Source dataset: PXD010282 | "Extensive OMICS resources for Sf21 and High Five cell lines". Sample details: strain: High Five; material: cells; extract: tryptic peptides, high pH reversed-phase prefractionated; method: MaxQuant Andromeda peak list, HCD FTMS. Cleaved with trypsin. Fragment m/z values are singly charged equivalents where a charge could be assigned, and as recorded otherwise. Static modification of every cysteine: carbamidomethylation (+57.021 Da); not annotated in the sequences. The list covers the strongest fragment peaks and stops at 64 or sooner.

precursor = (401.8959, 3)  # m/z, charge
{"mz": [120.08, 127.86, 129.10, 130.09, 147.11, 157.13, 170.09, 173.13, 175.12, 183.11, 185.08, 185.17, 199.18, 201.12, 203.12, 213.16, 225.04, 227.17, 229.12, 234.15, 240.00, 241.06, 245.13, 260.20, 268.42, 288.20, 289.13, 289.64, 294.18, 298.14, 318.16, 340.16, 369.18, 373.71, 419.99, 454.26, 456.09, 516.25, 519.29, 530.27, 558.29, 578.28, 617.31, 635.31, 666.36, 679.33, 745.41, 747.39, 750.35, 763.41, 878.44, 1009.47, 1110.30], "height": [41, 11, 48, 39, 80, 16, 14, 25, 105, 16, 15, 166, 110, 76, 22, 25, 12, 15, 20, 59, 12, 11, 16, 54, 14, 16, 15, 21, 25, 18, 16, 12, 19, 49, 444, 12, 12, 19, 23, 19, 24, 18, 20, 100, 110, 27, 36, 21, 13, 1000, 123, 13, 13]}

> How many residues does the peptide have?
Residue count: 10.

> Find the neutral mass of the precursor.
First m/z − 1.00728, then × 3: 1202.666 Da.

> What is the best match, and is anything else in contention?
VLLDPFRESK
Estimated probability: 99%

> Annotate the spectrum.
y1 (147.11) | y2 (234.15) | y4 (519.29) | y5 (666.36) | y6 (763.41) | y7 (878.44) | b2 (213.16) | y1-H2O (129.10) | y1-NH3 (130.09) | y6-H2O (745.41) | a2 (185.17) | internal-LL-CO (199.18) | internal-LD-CO (201.12) | internal-LL (227.17) | internal-LD (229.12) | internal-PF (245.13) | internal-PFRE (530.27) | Imm-F (120.08)

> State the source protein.
Isocitrate dehydrogenase [NAD] subunit, mitochondrial (LOC113493780, A0A7E5VHB9, Trichoplusia ni), residues 8 to 17.

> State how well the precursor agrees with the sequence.
The error is 0.0 ppm, given a calculated m/z of 401.8959.

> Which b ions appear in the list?
b2.

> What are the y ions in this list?
y1, y2, y4, y5, y6 and y7.